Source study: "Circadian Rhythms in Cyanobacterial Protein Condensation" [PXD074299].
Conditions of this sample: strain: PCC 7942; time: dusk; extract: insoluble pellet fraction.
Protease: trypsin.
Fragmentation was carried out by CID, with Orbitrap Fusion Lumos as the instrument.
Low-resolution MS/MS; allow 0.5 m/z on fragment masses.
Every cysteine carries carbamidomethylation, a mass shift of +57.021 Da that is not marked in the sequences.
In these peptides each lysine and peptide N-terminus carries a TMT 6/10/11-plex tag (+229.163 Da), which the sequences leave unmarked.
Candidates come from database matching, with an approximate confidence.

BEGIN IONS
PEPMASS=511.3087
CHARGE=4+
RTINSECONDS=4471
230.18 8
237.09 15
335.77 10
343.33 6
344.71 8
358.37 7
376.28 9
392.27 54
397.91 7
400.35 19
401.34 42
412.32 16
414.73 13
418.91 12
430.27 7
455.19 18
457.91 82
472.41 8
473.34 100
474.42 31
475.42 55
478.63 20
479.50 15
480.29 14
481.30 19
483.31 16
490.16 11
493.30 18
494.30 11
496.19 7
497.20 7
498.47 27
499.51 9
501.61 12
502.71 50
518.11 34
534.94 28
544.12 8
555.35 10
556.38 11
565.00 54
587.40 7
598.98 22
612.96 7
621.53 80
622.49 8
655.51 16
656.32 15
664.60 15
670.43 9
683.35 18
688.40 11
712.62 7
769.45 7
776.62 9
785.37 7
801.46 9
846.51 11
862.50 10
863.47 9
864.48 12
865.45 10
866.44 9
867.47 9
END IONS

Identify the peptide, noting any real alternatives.
SGAAATLLTAQLNQPK (confidence 0.90)

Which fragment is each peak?
y1+: 376.28
y2+: 473.34
y8++: 565.00
y9++: 621.53
b5+: 587.40
b6+: 688.40
b7+: 801.46
b7++: 401.34
b8++: 457.91
b10++: 544.12
b12++: 664.60
b14++: 785.37
b6-H2O+: 670.43
b10-H2O++: 534.94
b11-H2O++: 598.98
b12-H2O++: 655.51
b13-H2O++: 712.62
b14-H2O++: 776.62
y2+ 13C: 474.42

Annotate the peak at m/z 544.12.
Ion b10++ is the peak at m/z 544.12: the first 10 residues (SGAAATLLTA), charge 2+.

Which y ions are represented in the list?
y1, y2, y8 and y9.

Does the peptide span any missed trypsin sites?
Missed cleavages: none.

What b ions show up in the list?
b5, b6, b7, b8, b10, b12 and b14.